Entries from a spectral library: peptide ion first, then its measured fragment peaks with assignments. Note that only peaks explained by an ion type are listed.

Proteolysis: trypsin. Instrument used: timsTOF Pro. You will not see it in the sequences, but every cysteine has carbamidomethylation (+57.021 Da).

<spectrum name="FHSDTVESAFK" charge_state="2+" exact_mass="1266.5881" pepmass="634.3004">
<mz>257.1367 285.1324 294.1788 304.1105 452.2485 570.2298 581.2892 588.2383 625.2952 680.3576 687.3063 781.4069 816.3474 885.3707 896.4331 903.3766 956.4070 965.4572 974.4188 983.4633 1102.5096 1120.5227 1267.5906</mz>
<intensity>11 41 13 5 20 6 13 8 16 10 12 16 15 11 22 6 15 9 12 100 27 85 42</intensity>
<annotation>"a2" "b2" "y2" "internal-SDT" "y4" "b5-18" "y5" "b5" "parent-18^2" "y6" "b6" "y7" "b7" "b8-18" "y8" "b8" "b9-18" "y9-18" "b9" "y9" "y10-18" "y10" "parent"</annotation>
</spectrum>
ID confidence: near certain

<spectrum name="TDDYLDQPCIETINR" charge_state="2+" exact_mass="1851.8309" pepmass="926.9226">
<mz>332.1058 467.1752 495.1709 503.2916 580.2601 608.2557 632.3359 723.2809 745.4106 761.3708 833.3313 851.3397 1002.4996 1130.5551 1245.5806 1358.6665</mz>
<intensity>14 13 17 11 13 24 17 19 7 5 11 18 100 17 22 9</intensity>
<annotation>"b3" "a4" "b4" "y4" "a5" "b5" "y5" "b6" "y6" "y12^2" "b7-18" "b7" "y8" "y9" "y10" "y11"</annotation>
</spectrum>
ID confidence: near certain